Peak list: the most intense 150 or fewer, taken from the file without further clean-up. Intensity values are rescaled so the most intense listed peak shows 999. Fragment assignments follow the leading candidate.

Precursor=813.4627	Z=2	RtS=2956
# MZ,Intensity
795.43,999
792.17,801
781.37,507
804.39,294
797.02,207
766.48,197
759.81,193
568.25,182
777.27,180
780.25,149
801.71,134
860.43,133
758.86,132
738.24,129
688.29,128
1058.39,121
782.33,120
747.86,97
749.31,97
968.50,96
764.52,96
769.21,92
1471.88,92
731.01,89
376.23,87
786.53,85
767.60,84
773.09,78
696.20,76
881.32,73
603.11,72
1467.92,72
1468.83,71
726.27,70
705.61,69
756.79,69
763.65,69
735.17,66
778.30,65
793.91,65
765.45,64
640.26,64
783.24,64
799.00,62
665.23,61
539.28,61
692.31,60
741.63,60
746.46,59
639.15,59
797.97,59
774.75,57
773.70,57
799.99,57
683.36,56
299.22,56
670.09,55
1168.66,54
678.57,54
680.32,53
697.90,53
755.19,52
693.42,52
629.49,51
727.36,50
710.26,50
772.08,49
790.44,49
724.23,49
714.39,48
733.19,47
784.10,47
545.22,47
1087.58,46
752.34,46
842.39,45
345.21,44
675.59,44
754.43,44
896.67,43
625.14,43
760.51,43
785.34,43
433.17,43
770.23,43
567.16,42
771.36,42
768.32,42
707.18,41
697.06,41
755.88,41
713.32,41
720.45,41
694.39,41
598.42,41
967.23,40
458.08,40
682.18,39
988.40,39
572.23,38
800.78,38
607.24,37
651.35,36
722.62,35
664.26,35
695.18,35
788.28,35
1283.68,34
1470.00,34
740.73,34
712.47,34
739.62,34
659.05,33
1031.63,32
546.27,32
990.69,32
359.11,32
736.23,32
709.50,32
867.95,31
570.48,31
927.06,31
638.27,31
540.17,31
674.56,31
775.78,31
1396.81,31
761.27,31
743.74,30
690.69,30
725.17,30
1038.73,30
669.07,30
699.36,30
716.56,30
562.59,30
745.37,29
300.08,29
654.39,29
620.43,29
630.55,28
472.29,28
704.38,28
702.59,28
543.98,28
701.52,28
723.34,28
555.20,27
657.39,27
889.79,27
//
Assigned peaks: 345.21 b(1); 376.23 y(1); 545.22 b(3); 745.37 b(5); 749.31 y(4)-NH3; 766.48 y(4); 767.60 y(4) iso1; 804.39 parent-H2O++; 842.39 b(6)-H2O; 860.43 b(6); 968.50 y(6); 1168.66 y(8)
Interpretation: [+229.1629]-DISLSDYK[+42.0106]GK[+229.1629]
Confidence: strong
PTMs: a TMT 6/10/11-plex tag on the N-terminus, acetylation on K8 and a TMT 6/10/11-plex tag on K10 | Molecular formula: C67[13C]8H122N14[15N]2O23 | Monoisotopic mass: 1624.9078 Da | Explained intensity: 11% | Backbone bonds with an ion: 7 of 9 | Source protein: Peroxiredoxin-1 (PRDX1, Q06830) | Measured neutral mass: 1624.911 Da | Residues the ladder does not order: Y7-G9

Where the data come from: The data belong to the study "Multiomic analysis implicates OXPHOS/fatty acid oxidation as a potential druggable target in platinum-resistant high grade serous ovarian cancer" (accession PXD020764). Sample source (organism): Homo sapiens. Recorded for this sample: material: cells; health: high grade serous ovarian cancer; extract: acetyl-lysine peptide enrichment (acetylome); multiplexed conditions: cell line pairs (platinum-sensitive and resistant), carboplatin 8 h, 24 h or vehicle, plus bridge channel. Digestion: trypsin. MS/MS on Orbitrap Fusion, fragmentation by CID. Expect fragment mass errors of up to 0.5 m/z.